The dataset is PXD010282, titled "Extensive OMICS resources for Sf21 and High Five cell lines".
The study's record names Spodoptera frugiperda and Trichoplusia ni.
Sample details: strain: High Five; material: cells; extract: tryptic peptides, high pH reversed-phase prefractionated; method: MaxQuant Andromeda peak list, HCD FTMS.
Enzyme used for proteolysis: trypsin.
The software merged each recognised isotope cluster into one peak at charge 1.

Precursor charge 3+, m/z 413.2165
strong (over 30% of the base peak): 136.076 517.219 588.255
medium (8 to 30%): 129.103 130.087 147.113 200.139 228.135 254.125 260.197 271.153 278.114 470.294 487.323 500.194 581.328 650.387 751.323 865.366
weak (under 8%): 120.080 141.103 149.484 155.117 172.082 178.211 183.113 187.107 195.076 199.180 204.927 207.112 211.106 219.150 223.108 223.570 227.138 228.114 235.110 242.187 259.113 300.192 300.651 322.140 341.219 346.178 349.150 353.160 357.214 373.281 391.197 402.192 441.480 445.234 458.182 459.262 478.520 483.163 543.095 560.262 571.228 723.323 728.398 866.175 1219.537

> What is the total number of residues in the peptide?
A total of 10 residues.

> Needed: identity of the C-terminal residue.
That is lysine (K).

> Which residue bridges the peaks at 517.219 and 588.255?
Subtraction gives 71.036, which matches the residue mass of alanine (A) (71.037).

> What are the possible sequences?
NRMDAYNIIK
Assignment confidence: 99%

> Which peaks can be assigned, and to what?
517.219 -> b_4+, 136.076 -> imm(Y), 588.255 -> b_5+, 260.197 -> y_2+, 487.323 -> y_4+, 147.113 -> y_1+, 228.135 -> NI internal, 200.139 -> NI-CO internal, 278.114 -> YN internal, 865.366 -> b_7+, 254.125 -> b_2-NH3+, 129.103 -> y_1-H2O+, 271.153 -> b_2+, 130.087 -> y_1-NH3+, 751.323 -> b_6+, 650.387 -> y_5+, 500.194 -> b_4-NH3+, 470.294 -> y_4-NH3+, 373.281 -> y_3+, 571.228 -> b_5-NH3+, 560.262 -> a_5+, 391.197 -> YNI internal, 207.112 -> AY-CO internal, 402.192 -> b_3+, 723.323 -> a_6+, 341.219 -> NII internal, 259.113 -> b_4++, 349.150 -> AYN internal, 235.110 -> AY internal, 242.187 -> y_2-H2O+

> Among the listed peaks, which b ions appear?
b2, b3, b4, b5, b6 and b7.

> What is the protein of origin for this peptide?
Ribosomal protein L23A (LOC118267047, A0A0K2CTV1, Spodoptera frugiperda), residues 210 to 219; number of other genes with the same peptide: 1.

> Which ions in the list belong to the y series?
y1, y2, y3, y4 and y5.

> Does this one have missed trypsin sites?
The missed-cleavage count is 1, with no cut after R2.